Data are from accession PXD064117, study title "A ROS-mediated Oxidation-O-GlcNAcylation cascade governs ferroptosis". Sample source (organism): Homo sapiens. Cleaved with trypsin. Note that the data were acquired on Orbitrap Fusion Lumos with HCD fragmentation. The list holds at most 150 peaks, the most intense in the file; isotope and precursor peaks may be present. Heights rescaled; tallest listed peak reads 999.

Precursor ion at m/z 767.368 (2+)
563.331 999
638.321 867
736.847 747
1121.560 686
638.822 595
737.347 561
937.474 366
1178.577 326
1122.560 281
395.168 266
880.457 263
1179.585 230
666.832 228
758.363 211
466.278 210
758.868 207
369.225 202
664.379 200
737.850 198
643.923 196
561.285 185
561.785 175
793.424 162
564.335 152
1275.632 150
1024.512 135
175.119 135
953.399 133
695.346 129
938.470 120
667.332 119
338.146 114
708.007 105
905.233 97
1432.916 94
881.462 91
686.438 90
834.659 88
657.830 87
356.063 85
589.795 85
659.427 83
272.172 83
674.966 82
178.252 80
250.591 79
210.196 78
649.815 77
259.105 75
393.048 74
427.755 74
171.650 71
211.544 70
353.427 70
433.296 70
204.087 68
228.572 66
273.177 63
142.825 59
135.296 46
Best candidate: SGGGPGPSGSETPPPPR, 99%
Mods: none
Elemental formula: C64H100N20O24
Matched intensity: 70%
Bond coverage: 15 of 16
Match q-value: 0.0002
Species: Homo sapiens
Observed mass: 1532.721 Da
Residues the ladder does not order: S1-G2
Fragment annotation: y5 = 563.331 | y13(2+) = 638.321 | y11 = 1121.560 | y13(2+) isotope = 638.822 | y9 = 937.474 | y12 = 1178.577 | y11 isotope = 1122.560 | b6-18 = 395.168 | y8 = 880.457 | y12 isotope = 1179.585 | y14(2+) = 666.832 | prec-18(2+) = 758.363 | y4 = 466.278 | prec-18(2+) isotope = 758.868 | y3 = 369.225 | y6 = 664.379 | y11(2+) = 561.285 | y11(2+) isotope = 561.785 | y7 = 793.424 | y5 isotope = 564.335 | y13 = 1275.632 | y10 = 1024.512 | y1 = 175.119 | b12-18 = 953.399 | y15(2+) = 695.346 | y9 isotope = 938.470 | y14(2+) isotope = 667.332 | b5-18 = 338.146 | y8 isotope = 881.462 | y14-18(2+) = 657.830 | y12(2+) = 589.795 | y2 = 272.172 | b4 = 259.105